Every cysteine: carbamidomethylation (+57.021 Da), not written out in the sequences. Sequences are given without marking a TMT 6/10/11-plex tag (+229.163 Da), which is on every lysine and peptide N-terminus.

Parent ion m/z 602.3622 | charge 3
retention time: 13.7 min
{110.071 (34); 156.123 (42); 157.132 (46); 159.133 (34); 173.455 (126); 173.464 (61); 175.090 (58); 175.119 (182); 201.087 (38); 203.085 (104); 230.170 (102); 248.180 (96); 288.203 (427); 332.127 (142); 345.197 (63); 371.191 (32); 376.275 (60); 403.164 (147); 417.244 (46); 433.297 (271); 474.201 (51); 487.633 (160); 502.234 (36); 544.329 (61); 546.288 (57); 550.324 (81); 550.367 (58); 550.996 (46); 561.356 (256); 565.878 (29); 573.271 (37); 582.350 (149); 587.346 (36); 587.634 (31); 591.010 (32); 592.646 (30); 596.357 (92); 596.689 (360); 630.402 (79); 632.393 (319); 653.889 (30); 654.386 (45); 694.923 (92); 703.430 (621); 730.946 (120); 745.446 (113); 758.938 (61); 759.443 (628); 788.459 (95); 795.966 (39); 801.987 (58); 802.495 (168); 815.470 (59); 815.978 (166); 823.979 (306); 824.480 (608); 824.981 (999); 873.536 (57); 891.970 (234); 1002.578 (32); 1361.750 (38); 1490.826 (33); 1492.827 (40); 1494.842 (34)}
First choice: DKAKEEELR
How sure: high
Alternative assignments: none in contention
Modified residues: only the fixed ones
Monoisotopic mass: 1804.0663 Da
Precursor error: -0.8 ppm
Matched intensity: 30%
Measured neutral mass: 1804.065 Da
Peak annotations: 759.44 is b(7)++ | 288.20 is y(2) | 596.69 is parent-NH3+++ | 175.12 is y(1) | 815.98 is b(8)++ | 487.63 is y(8)+++ | 730.95 is y(8)++ | 230.17 is cleaved tag | 694.92 is b(6)++ | 596.36 is parent-H2O+++ | 630.40 is b(5)++ | 345.20 is b(1) | 546.29 is y(4) | 417.24 is y(3) | 565.88 is b(4)++

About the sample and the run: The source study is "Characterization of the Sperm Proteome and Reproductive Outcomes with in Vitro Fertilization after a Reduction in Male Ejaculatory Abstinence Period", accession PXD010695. The sample derives from Homo sapiens. Sample conditions: material: sperm from semen; clinical group: normal. The digesting enzyme was trypsin. Fragment spectra were generated by HCD and measured on Orbitrap Fusion.